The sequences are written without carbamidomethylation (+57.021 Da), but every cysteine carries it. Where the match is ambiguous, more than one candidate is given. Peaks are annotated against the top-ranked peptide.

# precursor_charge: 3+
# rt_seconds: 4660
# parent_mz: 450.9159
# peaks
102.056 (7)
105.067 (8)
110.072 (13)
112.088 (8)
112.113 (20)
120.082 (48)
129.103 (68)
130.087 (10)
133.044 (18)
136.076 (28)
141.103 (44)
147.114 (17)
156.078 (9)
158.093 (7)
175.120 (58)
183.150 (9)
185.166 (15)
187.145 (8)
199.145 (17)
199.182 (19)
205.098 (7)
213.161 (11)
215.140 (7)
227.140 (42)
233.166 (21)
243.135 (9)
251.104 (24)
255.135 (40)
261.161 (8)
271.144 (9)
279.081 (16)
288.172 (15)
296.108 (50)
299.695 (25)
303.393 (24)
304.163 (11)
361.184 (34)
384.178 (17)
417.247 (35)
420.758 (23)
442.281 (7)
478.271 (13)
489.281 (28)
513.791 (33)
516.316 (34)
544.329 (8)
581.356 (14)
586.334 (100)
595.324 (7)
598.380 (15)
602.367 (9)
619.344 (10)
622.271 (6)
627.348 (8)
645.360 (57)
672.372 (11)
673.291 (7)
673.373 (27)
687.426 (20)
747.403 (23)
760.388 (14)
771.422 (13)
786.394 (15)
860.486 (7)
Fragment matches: [(102.056, "imm(E)"), (120.082, "imm(F)"), (129.103, "y1-H2O"), (130.087, "y1-NH3"), (147.114, "y1"), (233.166, "a2"), (261.161, "b2"), (619.344, "y6"), (672.372, "y7-H2O"), (747.403, "y8"), (860.486, "y9")]
Candidate: LFETLGASEAGKK (good)
PTMs: none; Chemical formula: C60H99N15O20; Calculated monoisotopic mass: 1349.7191 Da; Precursor error: +5.0 ppm; Bond coverage: 5 of 12; Protein: Lysosomal Pro-X carboxypeptidase (38C.55, Q9VIM0); Protein's organism: Drosophila melanogaster; Neutral mass: 1349.726 Da

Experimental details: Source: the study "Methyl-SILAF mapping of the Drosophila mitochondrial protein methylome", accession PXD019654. The sample was sourced from Drosophila melanogaster. Proteins were digested with trypsin. Spectra were acquired by HCD fragmentation.